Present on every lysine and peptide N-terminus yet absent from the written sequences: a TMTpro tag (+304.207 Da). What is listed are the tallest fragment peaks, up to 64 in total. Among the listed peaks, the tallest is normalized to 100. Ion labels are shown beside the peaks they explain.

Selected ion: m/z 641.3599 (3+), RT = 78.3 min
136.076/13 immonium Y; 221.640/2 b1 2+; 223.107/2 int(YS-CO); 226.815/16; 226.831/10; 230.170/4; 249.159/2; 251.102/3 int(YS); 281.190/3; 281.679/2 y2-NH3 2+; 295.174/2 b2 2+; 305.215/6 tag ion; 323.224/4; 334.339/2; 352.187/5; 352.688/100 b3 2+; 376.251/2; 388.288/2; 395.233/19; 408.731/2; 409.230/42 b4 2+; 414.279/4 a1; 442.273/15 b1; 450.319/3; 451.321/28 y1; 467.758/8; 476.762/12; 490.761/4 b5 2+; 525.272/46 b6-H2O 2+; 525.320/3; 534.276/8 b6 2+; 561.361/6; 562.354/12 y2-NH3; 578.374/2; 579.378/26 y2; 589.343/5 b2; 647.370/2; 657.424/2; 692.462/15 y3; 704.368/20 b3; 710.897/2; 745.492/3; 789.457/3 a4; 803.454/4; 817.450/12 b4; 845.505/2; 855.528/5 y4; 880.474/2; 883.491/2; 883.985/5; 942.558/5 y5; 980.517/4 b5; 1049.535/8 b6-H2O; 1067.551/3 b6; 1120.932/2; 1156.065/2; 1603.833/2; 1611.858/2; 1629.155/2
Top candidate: HFDLYSYLQK [99%]
Calculated monoisotopic mass: 1921.0595 Da
Bond coverage: 9 of 9
Protein: PilZ domain-containing protein (Bd2147, Q6ML71)
Taxon: Bdellovibrio bacteriovorus
Observed mass: 1921.058 Da

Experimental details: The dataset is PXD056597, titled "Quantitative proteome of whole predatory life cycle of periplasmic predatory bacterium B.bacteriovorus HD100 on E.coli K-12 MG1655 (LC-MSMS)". Biological source: Bdellovibrio bacteriovorus HD100. Sample conditions: strain: HD100 and K-12 MG1655; material: cell pellet; genotype: wild type; medium: Ca/HEPES buffer. Digested with trypsin. Data acquired on Orbitrap Fusion Lumos.